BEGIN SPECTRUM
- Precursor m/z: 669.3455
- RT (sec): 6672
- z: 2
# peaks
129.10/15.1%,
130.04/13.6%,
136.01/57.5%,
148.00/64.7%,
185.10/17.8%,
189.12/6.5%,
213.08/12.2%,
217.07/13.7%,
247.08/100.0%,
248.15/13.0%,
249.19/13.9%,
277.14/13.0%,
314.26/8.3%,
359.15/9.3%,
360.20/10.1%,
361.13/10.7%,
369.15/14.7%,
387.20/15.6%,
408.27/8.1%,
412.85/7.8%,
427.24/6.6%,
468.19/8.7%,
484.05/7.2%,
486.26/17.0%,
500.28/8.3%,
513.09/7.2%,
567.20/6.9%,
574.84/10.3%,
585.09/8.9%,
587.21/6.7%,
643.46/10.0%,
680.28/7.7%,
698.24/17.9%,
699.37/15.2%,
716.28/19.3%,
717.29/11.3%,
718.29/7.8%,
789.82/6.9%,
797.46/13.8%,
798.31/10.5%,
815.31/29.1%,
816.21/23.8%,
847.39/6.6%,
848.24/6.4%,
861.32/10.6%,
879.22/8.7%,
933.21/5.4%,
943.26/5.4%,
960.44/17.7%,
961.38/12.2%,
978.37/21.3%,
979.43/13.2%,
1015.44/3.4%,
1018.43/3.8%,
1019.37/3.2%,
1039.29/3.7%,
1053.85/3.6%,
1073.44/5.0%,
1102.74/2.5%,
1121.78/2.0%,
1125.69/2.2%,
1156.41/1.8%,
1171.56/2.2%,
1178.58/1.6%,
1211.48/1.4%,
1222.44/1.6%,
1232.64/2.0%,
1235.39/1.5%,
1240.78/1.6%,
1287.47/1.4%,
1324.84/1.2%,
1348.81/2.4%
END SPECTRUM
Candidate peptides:
1. TDIGDTLVYIVE - high
Matched intensity: 53% | Backbone bonds with an ion: 7 of 11 | Measured neutral mass: 1336.676 Da
Annotation: 136.01 is Y immonium, 148.00 is y1, 189.12 is a2, 217.07 is b2, 247.08 is y2, 359.15 is a4, 360.20 is y3, 369.15 is b4-H2O, 387.20 is b4, 484.05 is b5-H2O, 698.24 is b7-H2O, 716.28 is b7, 717.29 is b7 isotope, 815.31 is b8, 960.44 is b9-H2O, 961.38 is b9-H2O isotope, 978.37 is b9, 979.43 is b9 isotope, 1073.44 is b10-H2O

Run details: Sample: Xenopus laevis. Sample details: material: egg extract; extract: biotinylated H3.3 N-terminal tail peptide pull-down, streptavidin beads. The protease here was trypsin. The spectra come from Orbitrap Fusion, and fragmentation was by HCD. The fragment scans are low resolution (about ±0.5 m/z).